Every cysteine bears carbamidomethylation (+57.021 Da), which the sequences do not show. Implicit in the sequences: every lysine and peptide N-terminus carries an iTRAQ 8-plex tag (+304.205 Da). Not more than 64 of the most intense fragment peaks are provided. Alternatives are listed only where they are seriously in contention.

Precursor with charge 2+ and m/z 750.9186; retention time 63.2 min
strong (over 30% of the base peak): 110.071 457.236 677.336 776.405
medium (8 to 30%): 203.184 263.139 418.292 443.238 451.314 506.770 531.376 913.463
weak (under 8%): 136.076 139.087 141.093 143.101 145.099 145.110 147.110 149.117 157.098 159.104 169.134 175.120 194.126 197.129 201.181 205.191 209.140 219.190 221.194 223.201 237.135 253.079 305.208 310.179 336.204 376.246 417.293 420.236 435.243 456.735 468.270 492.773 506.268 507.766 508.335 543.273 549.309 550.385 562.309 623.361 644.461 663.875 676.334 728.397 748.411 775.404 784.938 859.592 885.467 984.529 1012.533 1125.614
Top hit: AGEDVHVLIPF (confidence 0.99)
Modifications: only the fixed ones
Error: -4.3 ppm
Neutral mass: 1499.823 Da
Order not shown by the fragments: G2-E3, P10-F11
Peak labels: 110.071 [H immonium], 209.140 [internal VH-CO], 237.135 [internal VH], 263.139 [y2], 336.204 [internal VHV], 376.246 [b1], 457.236 [b6^2], 506.770 [b7^2], 562.309 [b3], 677.336 [b4], 748.411 [a5], 776.405 [b5], 885.467 [a6], 913.463 [b6], 1012.533 [b7], 1125.614 [b8]

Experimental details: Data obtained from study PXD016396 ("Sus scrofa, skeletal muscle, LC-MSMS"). The origin of the sample is Sus scrofa domesticus. The sample: run type: fraction series; strain: Duroc x Landrace x Large White crossbred; material: longissimus dorsi skeletal muscle; multiplexed diets: control (1.31% lysine), lysine deficiency (0.83% lysine), lysine rescue, pooled reference; fraction: 14. Enzyme: trypsin. Run on Orbitrap Fusion, fragmented with HCD.